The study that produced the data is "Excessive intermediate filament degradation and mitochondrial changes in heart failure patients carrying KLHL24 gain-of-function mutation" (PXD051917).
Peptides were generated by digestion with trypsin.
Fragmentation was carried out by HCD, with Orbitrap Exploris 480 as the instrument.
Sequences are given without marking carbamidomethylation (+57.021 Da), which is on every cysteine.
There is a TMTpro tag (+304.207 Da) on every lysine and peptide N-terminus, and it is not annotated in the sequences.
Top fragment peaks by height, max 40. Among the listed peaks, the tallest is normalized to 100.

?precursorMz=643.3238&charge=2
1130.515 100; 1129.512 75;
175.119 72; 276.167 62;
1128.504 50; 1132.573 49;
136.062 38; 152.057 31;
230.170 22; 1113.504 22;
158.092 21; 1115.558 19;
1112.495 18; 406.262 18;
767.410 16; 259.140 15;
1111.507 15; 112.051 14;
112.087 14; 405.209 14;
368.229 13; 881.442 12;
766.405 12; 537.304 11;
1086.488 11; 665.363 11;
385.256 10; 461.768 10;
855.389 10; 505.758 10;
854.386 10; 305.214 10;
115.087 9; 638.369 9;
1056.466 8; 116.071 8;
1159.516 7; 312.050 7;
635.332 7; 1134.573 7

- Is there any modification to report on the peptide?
  No, none to report.

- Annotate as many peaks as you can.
  - 175.12: y1
- 276.17: y2
- 405.21: y3
- 406.26: b1
- 537.30: b2
- 665.36: b3
- 881.44: b5
- 158.09: y1-NH3
- 259.14: y2-NH3
- 112.09: immonium R-NH3
- 305.21: tag ion

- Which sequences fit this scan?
  TMQSEETR
Reliability: 0.99